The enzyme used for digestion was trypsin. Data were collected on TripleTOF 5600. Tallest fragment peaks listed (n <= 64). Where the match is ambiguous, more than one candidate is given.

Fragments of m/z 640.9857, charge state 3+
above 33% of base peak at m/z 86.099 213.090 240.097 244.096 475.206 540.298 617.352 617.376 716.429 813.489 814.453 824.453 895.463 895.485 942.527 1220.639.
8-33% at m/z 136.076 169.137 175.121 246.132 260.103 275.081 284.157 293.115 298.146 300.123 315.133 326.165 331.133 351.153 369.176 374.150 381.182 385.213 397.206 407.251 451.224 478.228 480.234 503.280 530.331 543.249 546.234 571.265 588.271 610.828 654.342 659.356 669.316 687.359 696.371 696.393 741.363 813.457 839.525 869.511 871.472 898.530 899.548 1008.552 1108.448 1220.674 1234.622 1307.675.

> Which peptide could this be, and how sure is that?
GGEAVC[+57.0215]LYEEPVSELLR, 99%

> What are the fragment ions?
y(1) (175.121) | y(4) (530.331) | y(5) (617.352) | y(6) (716.429) | y(7) (813.489) | y(7)^2+ (407.251) | y(8) (942.527) | y(10) (1234.622) | b(3) (244.096) | b(4) (315.133) | b(10) (1108.448) | L/I immonium (86.099) | Y immonium (136.076)